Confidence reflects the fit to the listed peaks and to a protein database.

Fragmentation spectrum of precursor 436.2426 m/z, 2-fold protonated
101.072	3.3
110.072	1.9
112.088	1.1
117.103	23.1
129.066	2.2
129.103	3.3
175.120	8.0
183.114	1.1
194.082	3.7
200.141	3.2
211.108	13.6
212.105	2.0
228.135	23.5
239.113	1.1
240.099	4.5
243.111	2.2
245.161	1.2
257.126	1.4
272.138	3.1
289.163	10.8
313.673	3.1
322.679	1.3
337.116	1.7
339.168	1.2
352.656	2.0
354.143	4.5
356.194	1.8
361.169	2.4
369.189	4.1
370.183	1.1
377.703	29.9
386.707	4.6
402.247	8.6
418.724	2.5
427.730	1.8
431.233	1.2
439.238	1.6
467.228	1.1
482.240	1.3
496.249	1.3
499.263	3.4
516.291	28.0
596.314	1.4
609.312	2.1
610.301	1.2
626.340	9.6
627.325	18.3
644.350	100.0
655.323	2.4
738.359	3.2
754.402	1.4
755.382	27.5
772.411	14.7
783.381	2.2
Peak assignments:
- immonium Q, 101.072
- immonium R-NH3, 112.088
- y1, 175.120
- a2, 200.141
- b2-NH3, 211.108
- b2, 228.135
- internal QN, 243.111
- internal QQ, 257.126
- y2-NH3, 272.138
- y2, 289.163
- y5^2, 322.679
- b3-NH3, 339.168
- b3, 356.194
- y6^2, 386.707
- y3, 402.247
- precursor-NH3^2, 427.730
- y4-NH3, 499.263
- y4, 516.291
- y5-NH3, 627.325
- y5, 644.350
- y6-NH3, 755.382
- y6, 772.411
Possible sequences:
  VQQNLNR, firm
Formula: C35H62N14O12
Monoisotopic mass: 870.4672 Da
Explained intensity: 69%
Protein: DNA replication protein DnaD (SAMN02745219_00959, A0A1M6DLF2)
Location: 83-89
Precursor neutral mass: 870.471 Da
Residues the ladder does not order: none

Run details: The sample originates from Desulfofundulus sp. TPOSR. The protease here was trypsin. The instrument was Orbitrap Exploris 480, and the fragmentation method was HCD.